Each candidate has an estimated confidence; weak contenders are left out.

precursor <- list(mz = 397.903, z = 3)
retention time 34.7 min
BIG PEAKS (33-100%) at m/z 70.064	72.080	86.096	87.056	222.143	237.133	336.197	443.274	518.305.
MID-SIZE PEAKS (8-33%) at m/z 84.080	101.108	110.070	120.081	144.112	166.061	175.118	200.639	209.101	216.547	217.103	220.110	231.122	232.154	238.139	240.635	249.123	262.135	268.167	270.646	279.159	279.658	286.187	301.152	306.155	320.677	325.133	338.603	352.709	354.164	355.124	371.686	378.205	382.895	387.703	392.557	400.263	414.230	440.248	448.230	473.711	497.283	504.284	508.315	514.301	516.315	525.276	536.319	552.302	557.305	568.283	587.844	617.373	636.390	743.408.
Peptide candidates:
  VHVISVNPK[Carbamyl]R 90%
Calculated mass: 1190.6884 Da; Backbone bonds with an ion: 7 of 9; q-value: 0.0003; Source protein: Amino acid permease (cat2, I3R9Y6); Position in protein: 649-658; Stretches of unproven order: V1-H2, P8-K9
Explained peaks: 70.064 imm(P), 72.080 imm(V), 86.096 imm(L/I), 87.056 imm(N), 110.070 imm(H), 175.118 y1, 222.143 y3 2+, 237.133 b2, 270.646 y4-NH3 2+, 279.159 y4 2+, 336.197 b3, 414.230 internal-ISVN, 443.274 y3, 518.305 b5-H2O, 536.319 b5, 557.305 y4, 617.373 b6-H2O, 743.408 y6

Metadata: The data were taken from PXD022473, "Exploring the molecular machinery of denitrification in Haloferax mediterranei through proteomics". The sample originates from Haloferax mediterranei ATCC 33500. Protease for the digest: trypsin. Which fragmentation method? CID.